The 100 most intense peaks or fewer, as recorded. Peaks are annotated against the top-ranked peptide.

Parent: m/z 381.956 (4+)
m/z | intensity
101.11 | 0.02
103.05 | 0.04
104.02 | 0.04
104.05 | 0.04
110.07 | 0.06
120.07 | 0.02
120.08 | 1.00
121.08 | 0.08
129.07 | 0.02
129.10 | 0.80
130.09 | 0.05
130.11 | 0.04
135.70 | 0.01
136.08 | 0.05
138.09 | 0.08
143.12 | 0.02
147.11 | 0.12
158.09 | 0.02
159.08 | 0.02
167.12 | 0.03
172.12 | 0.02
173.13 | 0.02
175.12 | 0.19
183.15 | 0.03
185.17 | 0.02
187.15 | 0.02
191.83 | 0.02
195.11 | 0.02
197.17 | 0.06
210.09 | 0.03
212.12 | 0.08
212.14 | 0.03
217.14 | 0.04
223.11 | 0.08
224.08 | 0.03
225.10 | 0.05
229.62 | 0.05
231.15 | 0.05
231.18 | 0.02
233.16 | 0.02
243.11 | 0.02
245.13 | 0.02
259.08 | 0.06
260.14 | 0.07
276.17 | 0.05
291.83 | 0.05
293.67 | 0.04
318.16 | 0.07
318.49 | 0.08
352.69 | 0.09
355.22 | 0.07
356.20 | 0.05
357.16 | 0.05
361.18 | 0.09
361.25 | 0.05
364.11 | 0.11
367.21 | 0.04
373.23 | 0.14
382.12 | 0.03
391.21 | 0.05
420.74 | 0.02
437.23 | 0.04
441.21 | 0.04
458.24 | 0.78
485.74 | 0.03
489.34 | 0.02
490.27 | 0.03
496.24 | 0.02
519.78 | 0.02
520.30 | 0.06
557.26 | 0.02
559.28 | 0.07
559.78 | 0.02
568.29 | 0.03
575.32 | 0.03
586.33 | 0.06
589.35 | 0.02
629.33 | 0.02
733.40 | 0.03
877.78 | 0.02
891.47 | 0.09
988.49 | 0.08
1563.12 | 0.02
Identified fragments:
* 175.12 = y1
* 361.18 = y3
* 458.24 = y4
* 229.62 = y4²⁺
* 586.33 = y5
* 293.67 = y5²⁺
* 733.40 = y6
* 367.21 = y6²⁺
* 891.47 = y8
* 260.14 = b2
* 373.23 = b3
* 520.30 = b4
* 158.09 = y1-NH3
* 441.21 = y4-NH3
* 437.23 = y8-H2O²⁺
* 988.49 = y9-NH3
* 568.29 = y10-NH3²⁺
* 243.11 = b2-NH3
* 355.22 = b3-H2O
* 356.20 = b3-NH3
* 101.11 = a1
* 159.08 = internal GT
* 217.14 = internal MI-CO
* 245.13 = internal MI
* 276.17 = internal FK
* 104.05 = Imm-M
* 120.08 = Imm-F
* 121.08 = Imm-F M+1
Best candidate: KMIFNGTFKPGER
ID confidence: firm, 99%
Backbone bonds with an ion: 9 of 12; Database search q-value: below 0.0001; Protein match: Uncharacterized HTH-type transcriptional regulator YdhC (ydhC, O05494); Residues: 22-34; Measured neutral mass: 1523.795 Da

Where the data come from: Taxon: Bacillus subtilis subsp. subtilis str. 168. The digestion used trypsin. What were the spectra measured on? Q Exactive.